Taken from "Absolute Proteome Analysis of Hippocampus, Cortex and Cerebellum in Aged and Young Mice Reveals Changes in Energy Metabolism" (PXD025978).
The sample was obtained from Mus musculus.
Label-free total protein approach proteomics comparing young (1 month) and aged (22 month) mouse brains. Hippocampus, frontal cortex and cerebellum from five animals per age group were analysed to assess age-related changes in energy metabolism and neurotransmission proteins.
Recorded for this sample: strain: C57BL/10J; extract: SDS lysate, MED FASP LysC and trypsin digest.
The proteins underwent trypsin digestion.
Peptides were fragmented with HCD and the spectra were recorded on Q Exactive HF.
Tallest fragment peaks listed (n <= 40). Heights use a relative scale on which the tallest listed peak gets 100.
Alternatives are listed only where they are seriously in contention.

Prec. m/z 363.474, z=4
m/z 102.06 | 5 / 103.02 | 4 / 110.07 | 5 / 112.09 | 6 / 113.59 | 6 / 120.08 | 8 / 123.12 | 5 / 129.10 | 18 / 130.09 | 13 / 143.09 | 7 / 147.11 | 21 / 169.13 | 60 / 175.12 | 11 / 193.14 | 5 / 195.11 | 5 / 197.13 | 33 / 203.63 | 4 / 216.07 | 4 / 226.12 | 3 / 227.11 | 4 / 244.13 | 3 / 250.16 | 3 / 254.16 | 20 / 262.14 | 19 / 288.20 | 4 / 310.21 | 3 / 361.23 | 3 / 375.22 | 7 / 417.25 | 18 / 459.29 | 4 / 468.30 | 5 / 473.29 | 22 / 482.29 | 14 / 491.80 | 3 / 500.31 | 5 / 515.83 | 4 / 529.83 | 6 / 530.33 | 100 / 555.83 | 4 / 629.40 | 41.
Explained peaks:
102.06  immonium E
112.09  immonium R-17
129.10  y(1)-18
130.09  y(1)-17
147.11  y(1)
244.13  y(2)-18
254.16  b(2)
262.14  y(2)
361.23  b(6)^2
375.22  y(3)
468.30  internal-PTLR
473.29  b(8)-18^2
482.29  b(8)^2
491.80  y(8)-17^2
500.31  y(8)^2
529.83  b(9)-18^2
Match: RPPTLRLEIIDK
Assignment confidence: 99%
Could also be: none in contention
Modified residues: none
Theoretical neutral mass: 1449.8667 Da
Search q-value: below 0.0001
Taxon: Mus musculus
Neutral mass: 1449.867 Da
Residues the ladder does not order: R1-P2, P3-T4, L5-R6, L7-E8